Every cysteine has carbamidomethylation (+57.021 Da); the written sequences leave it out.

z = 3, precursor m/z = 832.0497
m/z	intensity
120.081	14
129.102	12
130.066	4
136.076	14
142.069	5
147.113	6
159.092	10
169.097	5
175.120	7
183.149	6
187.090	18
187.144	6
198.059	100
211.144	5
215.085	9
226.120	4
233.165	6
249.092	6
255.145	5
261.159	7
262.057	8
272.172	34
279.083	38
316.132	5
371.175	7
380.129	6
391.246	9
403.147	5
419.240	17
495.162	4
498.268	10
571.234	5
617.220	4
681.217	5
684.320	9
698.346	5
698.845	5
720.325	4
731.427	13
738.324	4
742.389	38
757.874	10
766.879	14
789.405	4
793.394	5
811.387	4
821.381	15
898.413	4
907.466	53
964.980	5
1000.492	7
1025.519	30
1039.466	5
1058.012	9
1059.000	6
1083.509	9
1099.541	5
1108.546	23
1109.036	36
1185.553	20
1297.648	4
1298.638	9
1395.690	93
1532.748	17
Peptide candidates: {"MM[+15.9949]TDADPALHPICPWPFPEPR": "high", "M[+15.9949]MTDADPALHPICPWPFPEPR": "very low"}
The doubt is over which residue is modified.
Modifications: oxidation on M2; Molecular formula: C112H164N28O31S3; Calculated mass: 2493.1279 Da; Precursor error: -0.3 ppm; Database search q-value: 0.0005; Protein match: Cystatin fetuin-A-type domain-containing protein (ahsg1, A0A8P4FWC9); Position in protein: 363-383; Measured neutral mass: 2493.127 Da
Identified fragments, taking the likeliest candidate: 175.120 y1, 272.172 y2, 498.268 y4, 742.389 y6, 1025.519 y8, 1185.553 y9, 1298.638 y10, 1395.690 y11, 698.346 y11^2+, 1532.748 y12, 766.879 y12^2+, 907.466 y15^2+, 964.980 y16^2+, 1000.492 y17^2+, 1058.012 y18^2+, 279.083 b2, 380.129 b3, 495.162 b4, 681.217 b6, 255.145 y2-NH3, 757.874 y12-H2O^2+, 215.085 b2-CH4SO, 316.132 b3-CH4SO, 617.220 b6-CH4SO, 169.097 int PA, 183.149 int PI-CO, 211.144 int PI, 249.092 int M[+15.9949]T, 371.175 int PIC, 403.147 int TDAD, 419.240 int PALH, 120.081 immonium F, 159.092 immonium W, 698.845 y11^2+ iso1

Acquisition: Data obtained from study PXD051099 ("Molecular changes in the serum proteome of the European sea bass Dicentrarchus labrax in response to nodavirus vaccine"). Sampled organism(s): Dicentrarchus labrax. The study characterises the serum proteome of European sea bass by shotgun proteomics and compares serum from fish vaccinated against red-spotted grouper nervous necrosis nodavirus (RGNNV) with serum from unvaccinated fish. Recorded for this sample: material: blood serum. Proteolytic enzyme: trypsin. Measured on Orbitrap Exploris 480.